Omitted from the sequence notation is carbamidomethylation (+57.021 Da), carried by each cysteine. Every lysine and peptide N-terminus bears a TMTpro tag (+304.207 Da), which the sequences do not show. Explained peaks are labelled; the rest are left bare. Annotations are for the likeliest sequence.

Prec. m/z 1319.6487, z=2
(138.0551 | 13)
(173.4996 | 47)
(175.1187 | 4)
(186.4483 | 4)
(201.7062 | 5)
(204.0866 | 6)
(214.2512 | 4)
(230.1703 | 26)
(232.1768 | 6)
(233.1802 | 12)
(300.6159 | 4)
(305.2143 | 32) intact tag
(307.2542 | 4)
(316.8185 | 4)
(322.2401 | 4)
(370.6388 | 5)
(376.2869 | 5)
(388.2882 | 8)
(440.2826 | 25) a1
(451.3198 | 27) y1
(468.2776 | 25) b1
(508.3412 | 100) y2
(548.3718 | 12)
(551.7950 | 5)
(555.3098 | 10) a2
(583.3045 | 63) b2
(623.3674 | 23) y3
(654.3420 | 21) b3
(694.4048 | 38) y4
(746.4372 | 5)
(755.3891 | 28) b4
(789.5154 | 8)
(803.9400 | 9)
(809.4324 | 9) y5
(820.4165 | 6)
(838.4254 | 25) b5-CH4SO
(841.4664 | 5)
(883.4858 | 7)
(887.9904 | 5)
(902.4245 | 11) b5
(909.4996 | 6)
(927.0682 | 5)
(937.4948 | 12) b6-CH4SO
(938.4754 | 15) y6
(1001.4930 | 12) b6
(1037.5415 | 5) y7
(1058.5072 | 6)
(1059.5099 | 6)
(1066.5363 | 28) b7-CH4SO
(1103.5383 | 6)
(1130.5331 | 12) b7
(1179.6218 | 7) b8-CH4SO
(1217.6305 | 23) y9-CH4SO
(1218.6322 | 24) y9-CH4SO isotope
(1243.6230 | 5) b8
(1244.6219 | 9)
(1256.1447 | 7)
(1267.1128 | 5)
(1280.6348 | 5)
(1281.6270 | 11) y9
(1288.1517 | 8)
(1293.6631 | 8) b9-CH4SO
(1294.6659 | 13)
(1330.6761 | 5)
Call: YDATM[Oxidation]VEINPM[Oxidation]VEDADGK - 99%
Modifications: oxidation on M5 and oxidation on M11 | Formula: C100[13C]14H182N22[15N]4O40S2 | Monoisotopic mass: 2637.2799 Da | Mass error: +1.1 ppm | Matched intensity: 66%

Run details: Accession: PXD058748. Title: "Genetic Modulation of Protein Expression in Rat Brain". In terms of species, the sample is from Rattus norvegicus. Sample details: material: whole brain. Digestion enzyme: trypsin. Spectra were acquired by HCD fragmentation; the instrument was Orbitrap Fusion.